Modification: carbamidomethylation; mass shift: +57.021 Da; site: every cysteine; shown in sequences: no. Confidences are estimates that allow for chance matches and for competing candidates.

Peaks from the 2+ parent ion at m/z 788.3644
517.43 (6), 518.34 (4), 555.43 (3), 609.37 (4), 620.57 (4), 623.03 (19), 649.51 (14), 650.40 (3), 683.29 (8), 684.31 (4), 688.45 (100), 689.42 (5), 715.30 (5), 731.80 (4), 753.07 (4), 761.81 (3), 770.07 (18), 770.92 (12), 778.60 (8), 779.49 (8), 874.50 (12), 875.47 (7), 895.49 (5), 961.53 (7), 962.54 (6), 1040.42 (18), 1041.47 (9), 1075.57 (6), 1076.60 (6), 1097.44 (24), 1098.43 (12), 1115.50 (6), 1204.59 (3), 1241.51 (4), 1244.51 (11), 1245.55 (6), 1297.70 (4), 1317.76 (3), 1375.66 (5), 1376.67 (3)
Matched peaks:
- 715.30: y6
- 1040.42: y9
- 1097.44: y10
- 1244.51: y11
- 623.03: y11(2+)
- 1375.66: y12
- 688.45: y12(2+)
- 1241.51: b11
- 779.49: p-18(2+)
- 1041.47: y9 13C
- 1098.43: y10 13C
- 1245.55: y11 13C
- 1376.67: y12 13C
Proposed sequence: SIMFGPDICGYSTK, firm
Monoisotopic mass: 1574.7109 Da
Precursor error: +2.1 ppm
Cleavages seen: 6 of 13
Measured neutral mass: 1574.714 Da
Specificity: one end was not made by the enzyme

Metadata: The sample was taken from Ceratopteris richardii. Experimental condition: run type: fraction series; material: frond extract; extract: native extract, size exclusion chromatography. Digestion was done with trypsin. Note that the instrument was Orbitrap Fusion. MS2 resolution: low (0.5 m/z tolerance).